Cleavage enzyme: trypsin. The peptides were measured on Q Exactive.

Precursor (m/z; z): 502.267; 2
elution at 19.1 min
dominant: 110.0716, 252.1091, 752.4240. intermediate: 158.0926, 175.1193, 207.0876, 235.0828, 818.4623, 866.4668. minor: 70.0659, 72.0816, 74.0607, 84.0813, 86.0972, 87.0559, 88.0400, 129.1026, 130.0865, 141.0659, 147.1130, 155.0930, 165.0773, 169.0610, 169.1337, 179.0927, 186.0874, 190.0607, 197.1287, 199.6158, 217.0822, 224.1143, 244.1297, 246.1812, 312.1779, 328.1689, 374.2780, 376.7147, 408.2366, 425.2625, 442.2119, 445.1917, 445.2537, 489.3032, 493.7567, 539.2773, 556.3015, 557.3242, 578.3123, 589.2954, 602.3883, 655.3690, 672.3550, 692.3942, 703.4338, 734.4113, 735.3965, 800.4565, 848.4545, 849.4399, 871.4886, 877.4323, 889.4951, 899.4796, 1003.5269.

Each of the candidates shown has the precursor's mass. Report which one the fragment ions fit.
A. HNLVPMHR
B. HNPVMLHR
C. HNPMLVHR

Candidate B: HNPVMLHR. Compare the matched b and y ions: 6 for A, 9 for B and 7 for C.

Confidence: high
Fragment annotation: imm P 70.0659, imm V 72.0816, imm L/I 86.0972, imm N 87.0559, imm H 110.0716, y_1-17 158.0926, int. PV-28 169.1337, y_1 175.1193, int. PV 197.1287, a_2 224.1143, b_2-17 235.0828, b_2 252.1091, y_2 312.1779, int. PVM 328.1689, y_6^2 376.7147, y_3-17 408.2366, y_3 425.2625, int. NPVM 442.2119, p-17^2 493.7567, y_4-17 539.2773, y_4 556.3015, int. PVMLH 578.3123, y_5 655.3690, y_6-17 735.3965, y_6 752.4240, y_7-17 849.4399, y_7 866.4668, p 1003.5269